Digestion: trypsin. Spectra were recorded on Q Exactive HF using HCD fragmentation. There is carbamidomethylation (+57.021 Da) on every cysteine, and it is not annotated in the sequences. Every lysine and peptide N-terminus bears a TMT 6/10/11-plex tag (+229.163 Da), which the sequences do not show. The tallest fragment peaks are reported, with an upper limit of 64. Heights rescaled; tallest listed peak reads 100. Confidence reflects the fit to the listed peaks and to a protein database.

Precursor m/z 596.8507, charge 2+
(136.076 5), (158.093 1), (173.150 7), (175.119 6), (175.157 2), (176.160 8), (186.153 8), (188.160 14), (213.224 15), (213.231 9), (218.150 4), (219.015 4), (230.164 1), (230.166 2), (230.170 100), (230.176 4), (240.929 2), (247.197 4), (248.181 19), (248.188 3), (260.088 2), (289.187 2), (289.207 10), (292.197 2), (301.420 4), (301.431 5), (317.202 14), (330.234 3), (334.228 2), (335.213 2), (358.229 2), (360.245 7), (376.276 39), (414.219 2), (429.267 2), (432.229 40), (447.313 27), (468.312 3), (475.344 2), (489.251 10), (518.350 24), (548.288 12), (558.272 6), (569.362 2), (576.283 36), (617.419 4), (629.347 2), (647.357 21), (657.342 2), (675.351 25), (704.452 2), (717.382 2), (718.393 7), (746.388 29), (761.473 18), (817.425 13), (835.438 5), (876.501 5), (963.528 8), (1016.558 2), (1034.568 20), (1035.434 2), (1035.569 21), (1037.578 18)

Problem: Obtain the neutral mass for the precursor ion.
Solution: A neutral mass of 1191.687 Da follows from (m/z − 1.00728) × 2.

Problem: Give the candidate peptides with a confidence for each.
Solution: SDGSVAAK
Match probability: 0.99

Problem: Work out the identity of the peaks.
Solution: 230.170 (whole tag), 432.229 (b2+), 376.276 (y1+), 576.283 (b4+), 746.388 (b6+), 447.313 (y2+), 675.351 (b5+), 518.350 (y3+), 647.357 (a5+), 761.473 (y6+), 317.202 (b1+), 817.425 (b7+), 548.288 (a4+), 289.207 (a1+), 489.251 (b3+), 718.393 (a6+), 558.272 (b4-H2O+), 876.501 (y7+), 617.419 (y4+), 704.452 (y5+), 657.342 (b5-H2O+), 260.088 (internal DGS), 414.219 (b2-H2O+)